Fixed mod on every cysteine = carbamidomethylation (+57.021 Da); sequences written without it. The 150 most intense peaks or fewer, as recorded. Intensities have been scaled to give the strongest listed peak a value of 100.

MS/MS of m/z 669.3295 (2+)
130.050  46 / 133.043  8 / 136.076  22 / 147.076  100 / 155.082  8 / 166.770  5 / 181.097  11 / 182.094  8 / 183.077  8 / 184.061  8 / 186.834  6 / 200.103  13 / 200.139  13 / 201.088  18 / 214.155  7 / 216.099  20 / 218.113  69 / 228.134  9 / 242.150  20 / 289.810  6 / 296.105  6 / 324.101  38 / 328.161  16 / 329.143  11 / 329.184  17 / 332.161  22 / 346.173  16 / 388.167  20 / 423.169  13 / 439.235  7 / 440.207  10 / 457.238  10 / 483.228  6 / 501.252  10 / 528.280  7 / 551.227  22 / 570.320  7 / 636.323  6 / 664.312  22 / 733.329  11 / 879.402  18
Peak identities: y1 147.076 | y2 218.113 | y3 346.173 | b2 324.101 | b3 423.169 | b4 551.227 | b5 664.312 | b7 879.402 | y1-NH3 130.050 | y2-H2O 200.103 | y2-NH3 201.088 | y3-H2O 328.161 | y3-NH3 329.143 | b6-H2O 733.329 | a2 296.105 | internal VQ-CO 200.139 | internal QL-CO 214.155 | internal SQ 216.099 | internal VQ 228.134 | internal QL 242.150 | internal QLS 329.184 | internal CVQ 388.167 | internal QLSQ 457.238 | internal CVQL 501.252 | immonium C(cam) 133.043 | immonium Y 136.076
First choice: YCVQLSQIQAQ
Conf.: 99%
Theoretical neutral mass: 1336.6445 Da
Cleavages seen: 8 of 10
Species: Homo sapiens
Observed mass: 1336.644 Da
Peptide ends: one end was not made by the enzyme
Order not fixed by the main ion series: Y1-C2, S6-Q7

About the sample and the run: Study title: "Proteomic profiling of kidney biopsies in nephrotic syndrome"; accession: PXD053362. The sample originates from Homo sapiens. Recorded for this sample: material: laser-microdissected kidney biopsy tissue (FFPE); clinical group: idiopathic nephrotic syndrome. Digested with trypsin. Peptides were fragmented with HCD and the spectra were recorded on Orbitrap Exploris 480.